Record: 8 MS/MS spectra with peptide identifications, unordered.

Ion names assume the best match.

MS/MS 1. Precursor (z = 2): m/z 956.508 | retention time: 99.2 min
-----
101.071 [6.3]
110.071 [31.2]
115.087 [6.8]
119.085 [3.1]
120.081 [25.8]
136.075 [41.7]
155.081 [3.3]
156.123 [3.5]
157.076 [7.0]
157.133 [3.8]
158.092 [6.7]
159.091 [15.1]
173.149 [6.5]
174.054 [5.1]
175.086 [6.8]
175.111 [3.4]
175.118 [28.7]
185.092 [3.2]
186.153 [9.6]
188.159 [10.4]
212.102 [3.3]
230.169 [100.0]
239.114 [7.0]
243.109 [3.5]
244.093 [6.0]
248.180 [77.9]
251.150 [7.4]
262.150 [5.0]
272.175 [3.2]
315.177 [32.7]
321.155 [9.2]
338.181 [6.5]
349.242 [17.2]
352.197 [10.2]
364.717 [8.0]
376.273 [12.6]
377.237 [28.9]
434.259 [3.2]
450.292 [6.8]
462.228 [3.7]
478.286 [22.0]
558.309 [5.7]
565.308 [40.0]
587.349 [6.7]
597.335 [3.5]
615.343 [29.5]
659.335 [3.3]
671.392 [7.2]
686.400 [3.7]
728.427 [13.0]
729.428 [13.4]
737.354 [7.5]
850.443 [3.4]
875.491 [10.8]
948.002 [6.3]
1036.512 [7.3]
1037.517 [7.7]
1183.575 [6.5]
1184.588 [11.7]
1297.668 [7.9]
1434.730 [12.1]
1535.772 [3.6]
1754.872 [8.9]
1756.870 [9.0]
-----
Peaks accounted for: 175.118 -> y1 +R; 338.181 -> y2 +Y; 565.308 -> y4 +LN; 737.354 -> y6 +GD; 850.443 -> y7 +L; 1036.512 -> y8 +W; 1183.575 -> y9 +F; 377.237 -> b1 +[+229.1629]-F; 478.286 -> b2 +T; 615.343 -> b3 +H; 728.427 -> b4 +L; 875.491 -> b5 +F; 158.092 -> y1-17; 321.155 -> y2-17; 597.335 -> b3-18; 349.242 -> a1; 450.292 -> a2; 587.349 -> a3; 239.114 -> int. TH; 251.150 -> int. HL; 352.197 -> int. THL; 110.071 -> immonium H; 120.081 -> immonium F; 136.075 -> immonium Y; 159.091 -> immonium W; 230.169 -> whole tag; 729.428 -> b4 iso1; 1037.517 -> y8 iso1; 1184.588 -> y9 iso1
Suggested sequence: [+229.1629]-FTHLFWLGDLNYR isolated at M+1
Confidence: 0.99
Not ruled out: none close
Modified residues: a TMT 6/10/11-plex tag on the N-terminus | Chemical formula: C90[13C]4H132N21[15N]O21 | Protein: Phosphatidylinositol 3,4,5-trisphosphate 5-phosphatase 1 (Inpp5d, Q9ES52) | Residues: 582-594

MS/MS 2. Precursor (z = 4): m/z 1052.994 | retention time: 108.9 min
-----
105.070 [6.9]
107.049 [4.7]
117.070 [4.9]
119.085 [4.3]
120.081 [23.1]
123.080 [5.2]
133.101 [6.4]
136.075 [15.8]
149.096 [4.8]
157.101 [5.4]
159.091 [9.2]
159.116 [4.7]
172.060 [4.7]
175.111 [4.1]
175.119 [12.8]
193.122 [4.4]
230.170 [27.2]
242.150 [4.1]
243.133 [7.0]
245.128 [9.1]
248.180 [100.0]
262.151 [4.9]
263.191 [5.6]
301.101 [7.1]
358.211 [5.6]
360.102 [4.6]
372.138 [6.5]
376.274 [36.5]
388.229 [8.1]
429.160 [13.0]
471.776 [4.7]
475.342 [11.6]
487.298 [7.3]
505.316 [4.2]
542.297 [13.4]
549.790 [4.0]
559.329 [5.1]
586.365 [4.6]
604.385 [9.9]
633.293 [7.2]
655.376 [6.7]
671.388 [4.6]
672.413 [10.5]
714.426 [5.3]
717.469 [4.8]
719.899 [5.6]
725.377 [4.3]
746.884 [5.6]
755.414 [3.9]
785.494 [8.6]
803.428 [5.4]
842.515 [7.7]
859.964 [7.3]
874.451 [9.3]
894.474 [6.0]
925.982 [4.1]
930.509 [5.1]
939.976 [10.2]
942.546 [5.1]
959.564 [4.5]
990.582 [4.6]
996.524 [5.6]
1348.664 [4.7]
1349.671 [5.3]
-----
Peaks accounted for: 175.119 -> y1 +R; 388.229 -> y3 +NV; 487.298 -> y4 +V; 586.365 -> y5 +V; 714.426 -> y7 +GA; 874.451 -> y8 +C[+57.0215]; 746.884 -> b10^2+; 803.428 -> b11^2+ +L; 859.964 -> b12^2+ +L; 939.976 -> b13^2+ +C[+57.0215]; 996.524 -> b14^2+ +L; 120.081 -> immonium F; 136.075 -> immonium Y; 159.091 -> immonium W; 230.170 -> whole tag
Suggested sequence: [+229.1629]-SDLDRFWLETLLC[+57.0215]LIGESFDDYSDDVC[+57.0215]GAVVNVR isolated at M+1
Confidence: 0.90
Not ruled out: none close
Modified residues: a TMT 6/10/11-plex tag on the N-terminus, carbamidomethylation on C13 and carbamidomethylation on C27 | Chemical formula: C182[13C]4H284N45[15N]O61S2 | Protein: Eukaryotic translation initiation factor 4E (Eif4e, P63073) | Residues: 124-157

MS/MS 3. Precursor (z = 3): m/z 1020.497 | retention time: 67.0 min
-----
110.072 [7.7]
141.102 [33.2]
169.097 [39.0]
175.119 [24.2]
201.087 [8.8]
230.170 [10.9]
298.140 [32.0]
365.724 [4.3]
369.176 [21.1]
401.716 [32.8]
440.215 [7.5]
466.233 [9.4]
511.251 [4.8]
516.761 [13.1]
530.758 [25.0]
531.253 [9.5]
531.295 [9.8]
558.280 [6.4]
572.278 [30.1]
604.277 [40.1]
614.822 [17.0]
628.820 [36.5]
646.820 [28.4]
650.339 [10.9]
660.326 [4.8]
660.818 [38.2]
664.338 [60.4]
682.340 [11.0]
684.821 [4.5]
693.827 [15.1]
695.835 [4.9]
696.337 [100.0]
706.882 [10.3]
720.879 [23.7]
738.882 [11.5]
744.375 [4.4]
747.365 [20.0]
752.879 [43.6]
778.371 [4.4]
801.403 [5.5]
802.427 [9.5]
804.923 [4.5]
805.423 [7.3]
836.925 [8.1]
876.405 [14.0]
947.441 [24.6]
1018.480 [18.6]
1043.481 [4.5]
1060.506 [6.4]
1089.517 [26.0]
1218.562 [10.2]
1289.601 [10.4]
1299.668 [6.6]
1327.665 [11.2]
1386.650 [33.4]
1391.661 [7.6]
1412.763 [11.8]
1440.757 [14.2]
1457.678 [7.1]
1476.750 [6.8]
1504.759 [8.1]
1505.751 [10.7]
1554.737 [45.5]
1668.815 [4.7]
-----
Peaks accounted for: 175.119 -> y1 +R; 660.326 -> y5; 747.365 -> y6 +S; 876.405 -> y7 +E; 947.441 -> y8 +A; 1018.480 -> y9 +A; 1089.517 -> y10 +A; 1218.562 -> y11 +E; 1289.601 -> y12 +A; 1386.650 -> y13 +P; 693.827 -> y13^2+; 1457.678 -> y14 +A; 1554.737 -> y15 +P; 802.427 -> b5; 401.716 -> b5^2+; 466.233 -> b6^2+ +E; 1060.506 -> b7 +E; 530.758 -> b7^2+; 604.277 -> b8^2+ +M[+15.9949]; 660.818 -> b9^2+ +L; 1391.661 -> b10 +A; 696.337 -> b10^2+; 1504.759 -> b11 +L; 752.879 -> b11^2+; 801.403 -> b12^2+ +P; 836.925 -> b13^2+ +A; 684.821 -> y13-18^2+; 1043.481 -> b7-17; 1327.665 -> b10-64; 1440.757 -> b11-64; 744.375 -> b11-17^2+; 1476.750 -> a11; 141.102 -> int. PA-28; 169.097 -> int. PA; 201.087 -> int. AE; 298.140 -> int. PAE; 369.176 -> int. APAE; 440.215 -> int. PAEAA; 511.251 -> int. PAEAAA; 230.170 -> whole tag; 1505.751 -> b11 iso1
Suggested sequence: [+229.1629]-ATREDEEM[+15.9949]LALPAPAEAAAESENLER isolated at M+1
Confidence: 0.99
Not ruled out: none close
Modified residues: a TMT 6/10/11-plex tag on the N-terminus and oxidation on M8 | Chemical formula: C124[13C]4H209N34[15N]O49S | Protein: DNA mismatch repair protein Mlh1 (Mlh1, Q9JK91) | Residues: 426-451

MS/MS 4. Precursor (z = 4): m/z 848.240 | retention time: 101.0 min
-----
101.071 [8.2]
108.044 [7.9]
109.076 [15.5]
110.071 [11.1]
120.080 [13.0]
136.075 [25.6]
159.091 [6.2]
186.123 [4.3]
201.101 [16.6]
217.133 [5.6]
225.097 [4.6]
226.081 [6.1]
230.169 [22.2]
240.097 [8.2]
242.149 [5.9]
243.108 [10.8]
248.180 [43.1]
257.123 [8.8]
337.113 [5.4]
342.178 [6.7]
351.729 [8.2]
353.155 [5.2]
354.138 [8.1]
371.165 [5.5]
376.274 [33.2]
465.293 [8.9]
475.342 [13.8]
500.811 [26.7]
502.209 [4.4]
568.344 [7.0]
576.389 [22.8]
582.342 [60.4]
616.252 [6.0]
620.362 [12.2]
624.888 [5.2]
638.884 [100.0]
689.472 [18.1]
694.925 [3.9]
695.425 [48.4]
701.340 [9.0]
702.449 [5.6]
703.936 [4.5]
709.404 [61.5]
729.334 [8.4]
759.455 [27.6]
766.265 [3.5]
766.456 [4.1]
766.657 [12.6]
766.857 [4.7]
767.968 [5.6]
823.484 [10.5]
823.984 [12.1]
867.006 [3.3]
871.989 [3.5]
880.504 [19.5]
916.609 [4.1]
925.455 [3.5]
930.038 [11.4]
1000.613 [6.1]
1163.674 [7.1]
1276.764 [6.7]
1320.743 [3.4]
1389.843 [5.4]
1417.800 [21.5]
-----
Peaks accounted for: 376.274 -> y1 +K[+229.1629]; 475.342 -> y2 +V; 576.389 -> y3 +T; 689.472 -> y4 +L; 1320.743 -> y9; 1417.800 -> y10 +P; 709.404 -> y10^2+; 702.449 -> b2 +[+229.1629]-K[+229.1629]D; 351.729 -> b2^2+; 465.293 -> b4^2+ +QV; 1000.613 -> b5 +A; 500.811 -> b5^2+; 1163.674 -> b6 +Y; 582.342 -> b6^2+; 1276.764 -> b7 +L; 638.884 -> b7^2+; 1389.843 -> b8 +I; 695.425 -> b8^2+; 759.455 -> b9^2+ +Q; 823.484 -> b10^2+ +Q; 880.504 -> b11^2+ +N; 930.038 -> b12^2+ +V; 871.989 -> b11-17^2+; 242.149 -> int. IQ; 243.108 -> int. QN; 257.123 -> int. QQ; 342.178 -> int. QNV; 371.165 -> int. QQN; 502.209 -> int. PPFC[+57.0215]; 616.252 -> int. PPFC[+57.0215]N; 729.334 -> int. PPFC[+57.0215]NL; 101.071 -> immonium Q; 120.080 -> immonium F; 136.075 -> immonium Y; 230.169 -> whole tag; 823.984 -> b10^2+ iso1
Suggested sequence: [+229.1629]-K[+229.1629]DQVAYLIQQNVIPPFC[+57.0215]NLLTVK[+229.1629] isolated at M+1
Confidence: 0.98
Not ruled out: none close
Modified residues: a TMT 6/10/11-plex tag on the N-terminus, a TMT 6/10/11-plex tag on K1, carbamidomethylation on C17 and a TMT 6/10/11-plex tag on K23 | Chemical formula: C148[13C]12H261N34[15N]3O40S | Protein: Importin subunit alpha-3 (Kpna4, O35343) | Residues: 401-423

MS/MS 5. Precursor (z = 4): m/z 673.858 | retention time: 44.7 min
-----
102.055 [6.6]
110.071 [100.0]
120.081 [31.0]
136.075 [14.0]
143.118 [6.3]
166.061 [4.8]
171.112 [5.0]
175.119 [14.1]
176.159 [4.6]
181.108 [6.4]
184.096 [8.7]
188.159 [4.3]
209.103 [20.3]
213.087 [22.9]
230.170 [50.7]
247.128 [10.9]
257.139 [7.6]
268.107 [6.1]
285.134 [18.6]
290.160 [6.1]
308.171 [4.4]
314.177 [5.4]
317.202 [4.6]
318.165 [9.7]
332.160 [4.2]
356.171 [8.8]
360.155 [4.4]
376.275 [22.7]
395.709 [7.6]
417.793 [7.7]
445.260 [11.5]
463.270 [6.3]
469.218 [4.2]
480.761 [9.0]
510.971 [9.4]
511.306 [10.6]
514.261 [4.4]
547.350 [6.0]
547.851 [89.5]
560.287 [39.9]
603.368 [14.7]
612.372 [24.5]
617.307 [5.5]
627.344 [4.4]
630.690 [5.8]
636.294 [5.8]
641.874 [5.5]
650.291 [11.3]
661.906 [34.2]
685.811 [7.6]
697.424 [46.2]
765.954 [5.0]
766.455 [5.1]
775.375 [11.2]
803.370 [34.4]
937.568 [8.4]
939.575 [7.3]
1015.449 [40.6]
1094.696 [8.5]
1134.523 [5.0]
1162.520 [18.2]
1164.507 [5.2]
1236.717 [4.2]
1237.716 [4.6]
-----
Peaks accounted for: 376.275 -> y1 +K[+229.1629]; 417.793 -> y3^2+ +TK[+229.1629]; 1094.696 -> y5 +PY; 547.851 -> y5^2+; 612.372 -> y6^2+ +E; 661.906 -> y7^2+ +V; 697.424 -> y8^2+ +A; 765.954 -> y9^2+ +H; 510.971 -> y9^3+; 630.690 -> y12^3+ +PDF; 317.202 -> b1 +[+229.1629]-S; 445.260 -> b2 +Q; 560.287 -> b3 +N[+0.9840]; 617.307 -> b4 +G; 803.370 -> b6 +GE; 1015.449 -> b8 +PD; 1162.520 -> b9 +F; 650.291 -> b10^2+ +H; 685.811 -> b11^2+ +A; 603.368 -> y6-18^2+; 775.375 -> a6; 1134.523 -> a9; 143.118 -> int. AV-28; 171.112 -> int. AV; 181.108 -> int. HA-28; 209.103 -> int. HA; 213.087 -> int. PD; 257.139 -> int. FH-28; 285.134 -> int. FH; 308.171 -> int. HAV; 356.171 -> int. FHA; 360.155 -> int. PDF; 102.055 -> immonium E; 110.071 -> immonium H; 120.081 -> immonium F; 136.075 -> immonium Y; 230.170 -> whole tag; 511.306 -> y9^3+ iso1; 766.455 -> y9^2+ iso1
Suggested sequence: [+229.1629]-SQN[+0.9840]GGEPDFHAVEPYTK[+229.1629]K[+229.1629]
Confidence: 0.98
Not ruled out: none close
Modified residues: a TMT 6/10/11-plex tag on the N-terminus, deamidation on N3, a TMT 6/10/11-plex tag on K17 and a TMT 6/10/11-plex tag on K18 | Chemical formula: C112[13C]12H189N26[15N]3O37 | Protein: Signal transducer and activator of transcription 1 (Stat1, P42225) | Residues: 620-637

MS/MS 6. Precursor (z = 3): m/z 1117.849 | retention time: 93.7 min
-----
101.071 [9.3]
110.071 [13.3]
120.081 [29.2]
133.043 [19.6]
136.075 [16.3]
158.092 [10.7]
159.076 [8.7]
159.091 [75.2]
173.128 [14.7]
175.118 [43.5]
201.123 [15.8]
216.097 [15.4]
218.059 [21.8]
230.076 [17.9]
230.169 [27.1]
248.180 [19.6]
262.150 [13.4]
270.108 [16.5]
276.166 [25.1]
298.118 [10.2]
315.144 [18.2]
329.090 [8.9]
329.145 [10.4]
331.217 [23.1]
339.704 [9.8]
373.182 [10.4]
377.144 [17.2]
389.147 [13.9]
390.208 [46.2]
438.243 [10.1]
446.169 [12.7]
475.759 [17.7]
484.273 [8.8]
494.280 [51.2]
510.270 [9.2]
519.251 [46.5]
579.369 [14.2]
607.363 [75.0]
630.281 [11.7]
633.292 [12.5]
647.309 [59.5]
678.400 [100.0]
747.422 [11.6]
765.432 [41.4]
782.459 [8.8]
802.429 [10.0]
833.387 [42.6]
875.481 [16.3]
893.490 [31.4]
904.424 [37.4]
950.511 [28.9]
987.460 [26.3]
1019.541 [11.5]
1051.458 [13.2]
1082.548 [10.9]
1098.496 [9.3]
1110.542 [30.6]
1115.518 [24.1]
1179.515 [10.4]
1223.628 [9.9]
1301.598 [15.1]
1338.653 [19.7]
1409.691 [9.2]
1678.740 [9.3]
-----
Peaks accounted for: 175.118 -> y1 +R; 276.166 -> y2 +T; 390.208 -> y3 +N; 519.251 -> y4 +E; 647.309 -> y5 +Q; 833.387 -> y6 +W; 904.424 -> y7 +A; 1051.458 -> y8 +M[+15.9949]; 1179.515 -> y9 +Q; 331.217 -> b1 +[+229.1629]-T; 494.280 -> b2 +Y; 607.363 -> b3 +I; 678.400 -> b4 +A; 765.432 -> b5 +S; 893.490 -> b6 +Q; 950.511 -> b7 +G; 1110.542 -> b8 +C[+57.0215]; 1223.628 -> b9 +L; 1338.653 -> b10 +D; 1409.691 -> b11 +A; 158.092 -> y1-17; 373.182 -> y3-17; 630.281 -> y5-17; 987.460 -> y8-64; 1115.518 -> y9-64; 1301.598 -> y10-64; 747.422 -> b5-18; 875.481 -> b6-18; 579.369 -> a3; 1082.548 -> a8; 159.076 -> int. AS; 173.128 -> int. TV-28; 201.123 -> int. TV; 216.097 -> int. SQ; 218.059 -> int. GC[+57.0215]; 230.076 -> int. ND; 315.144 -> int. WQ; 329.145 -> int. VND; 377.144 -> int. NDF; 389.147 -> int. C[+57.0215]LD; 446.169 -> int. GC[+57.0215]LD; 101.071 -> immonium Q; 120.081 -> immonium F; 133.043 -> immonium C(cam); 136.075 -> immonium Y; 159.091 -> immonium W; 230.169 -> whole tag
Suggested sequence: [+229.1629]-TYIASQGC[+57.0215]LDATVNDFWQM[+15.9949]AWQENTR isolated at M+1
Confidence: 0.95
Not ruled out: none close
Modified residues: a TMT 6/10/11-plex tag on the N-terminus, carbamidomethylation on C8 and oxidation on M19 | Chemical formula: C143[13C]4H217N38[15N]O47S2 | Protein: Tyrosine-protein phosphatase non-receptor type 6 (Ptpn6, P29351) | Residues: 320-345

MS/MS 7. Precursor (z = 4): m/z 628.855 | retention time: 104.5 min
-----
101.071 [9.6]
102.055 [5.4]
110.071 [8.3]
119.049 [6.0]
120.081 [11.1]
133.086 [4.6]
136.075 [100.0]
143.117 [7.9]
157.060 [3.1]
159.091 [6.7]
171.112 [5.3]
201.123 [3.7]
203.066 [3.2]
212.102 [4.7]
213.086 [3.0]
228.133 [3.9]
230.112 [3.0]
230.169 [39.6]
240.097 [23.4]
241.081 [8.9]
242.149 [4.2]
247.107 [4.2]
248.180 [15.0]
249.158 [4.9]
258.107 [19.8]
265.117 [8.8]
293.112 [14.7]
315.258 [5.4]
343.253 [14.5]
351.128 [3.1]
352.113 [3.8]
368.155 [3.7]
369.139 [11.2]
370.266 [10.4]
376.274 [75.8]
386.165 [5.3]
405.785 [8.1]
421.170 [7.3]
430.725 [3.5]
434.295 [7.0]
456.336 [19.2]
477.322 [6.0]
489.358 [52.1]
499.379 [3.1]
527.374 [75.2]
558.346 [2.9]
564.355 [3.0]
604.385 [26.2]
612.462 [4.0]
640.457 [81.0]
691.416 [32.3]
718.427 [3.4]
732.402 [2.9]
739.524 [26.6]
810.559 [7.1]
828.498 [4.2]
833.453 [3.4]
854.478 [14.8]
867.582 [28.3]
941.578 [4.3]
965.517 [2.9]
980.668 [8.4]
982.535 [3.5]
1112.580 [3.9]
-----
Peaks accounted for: 376.274 -> y1 +K[+229.1629]; 489.358 -> y2 +L; 604.385 -> y3 +D; 691.416 -> y4 +S; 854.478 -> y5 +Y; 982.535 -> y6 +Q; 343.253 -> b1 +[+229.1629]-L; 456.336 -> b2 +L; 527.374 -> b3 +A; 640.457 -> b4 +I; 739.524 -> b5 +V; 810.559 -> b6 +A; 867.582 -> b7 +G; 980.668 -> b8 +L; 965.517 -> y6-17; 315.258 -> a1; 499.379 -> a3; 612.462 -> a4; 143.117 -> int. VA-28; 171.112 -> int. VA; 203.066 -> int. SD; 228.133 -> int. VAG; 230.112 -> int. EQ-28; 240.097 -> int. EQ-18; 242.149 -> int. AGL; 258.107 -> int. EQ; 265.117 -> int. YE-28; 293.112 -> int. YE; 368.155 -> int. QEQ-18; 386.165 -> int. QEQ; 421.170 -> int. YEQ; 101.071 -> immonium Q; 102.055 -> immonium E; 136.075 -> immonium Y; 230.169 -> whole tag
Suggested sequence: [+229.1629]-LLAIVAGLYEQEQYSDLK[+229.1629] isolated at M+1
Confidence: 0.95
Not ruled out: none close
Modified residues: a TMT 6/10/11-plex tag on the N-terminus and a TMT 6/10/11-plex tag on K18 | Chemical formula: C110[13C]8H189N23[15N]2O34 | Protein: Rabankyrin-5 (Ankfy1, Q810B6) | Residues: 54-71

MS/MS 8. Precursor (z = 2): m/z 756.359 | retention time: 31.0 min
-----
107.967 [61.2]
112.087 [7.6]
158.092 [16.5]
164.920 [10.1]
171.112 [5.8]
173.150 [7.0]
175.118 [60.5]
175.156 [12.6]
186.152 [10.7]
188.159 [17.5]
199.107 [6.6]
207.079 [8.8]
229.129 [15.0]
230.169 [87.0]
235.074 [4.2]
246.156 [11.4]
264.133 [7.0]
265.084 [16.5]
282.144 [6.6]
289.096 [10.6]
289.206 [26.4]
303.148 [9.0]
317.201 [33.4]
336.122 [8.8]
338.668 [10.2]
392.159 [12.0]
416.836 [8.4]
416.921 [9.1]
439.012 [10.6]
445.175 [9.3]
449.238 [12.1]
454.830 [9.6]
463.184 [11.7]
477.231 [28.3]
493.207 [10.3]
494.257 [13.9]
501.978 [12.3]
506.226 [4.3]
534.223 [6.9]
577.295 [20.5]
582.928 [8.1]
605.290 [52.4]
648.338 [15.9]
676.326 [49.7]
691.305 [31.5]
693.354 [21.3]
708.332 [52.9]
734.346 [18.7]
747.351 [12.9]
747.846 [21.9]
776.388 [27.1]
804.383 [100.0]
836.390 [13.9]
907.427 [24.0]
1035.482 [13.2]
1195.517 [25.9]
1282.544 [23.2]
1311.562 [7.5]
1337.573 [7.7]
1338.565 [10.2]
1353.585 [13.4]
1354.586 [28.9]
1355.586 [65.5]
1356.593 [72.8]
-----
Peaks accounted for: 175.118 -> y1 +R; 246.156 -> y2 +A; 708.332 -> y6; 836.390 -> y7 +Q; 907.427 -> y8 +A; 1035.482 -> y9 +Q; 1195.517 -> y10 +C[+57.0215]; 317.201 -> b1 +[+229.1629]-S; 477.231 -> b2 +C[+57.0215]; 605.290 -> b3 +Q; 676.326 -> b4 +A; 804.383 -> b5 +Q; 158.092 -> y1-17; 229.129 -> y2-17; 392.159 -> y3-17; 493.207 -> y4-17; 691.305 -> y6-17; 289.206 -> a1; 449.238 -> a2; 577.295 -> a3; 776.388 -> a5; 747.351 -> precursor-18^2+; 747.846 -> precursor-17^2+; 171.112 -> int. PT-28; 199.107 -> int. PT; 207.079 -> int. M[+31.9898]A-28; 235.074 -> int. M[+31.9898]A; 265.084 -> int. TM[+31.9898]; 289.096 -> int. C[+57.0215]Q; 336.122 -> int. TM[+31.9898]A; 463.184 -> int. PTTM[+31.9898]; 534.223 -> int. PTTM[+31.9898]A; 112.087 -> immonium R-17; 230.169 -> whole tag
Suggested sequence: [+229.1629]-SC[+57.0215]QAQPTTM[+31.9898]AR
Confidence: 0.90
Not ruled out: none close
Modified residues: a TMT 6/10/11-plex tag on the N-terminus, carbamidomethylation on C2 and dioxidation on M9 | Chemical formula: C56[13C]4H103N18[15N]O22S2 | Protein: Kappa-casein (CSN3, P02668) | Residues: 108-118

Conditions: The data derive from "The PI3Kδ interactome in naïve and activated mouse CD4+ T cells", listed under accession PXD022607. The biological material was derived from Mus musculus. Conditions of this sample: material: CD4+ T cell blasts; extract: streptavidin affinity purification; mixed: p110δ-AviTag vs control pull-down, unstimulated vs TCR-stimulated. Digestion of the proteins employed trypsin. For these measurements the instrument was Q Exactive Plus and fragmentation was done by HCD.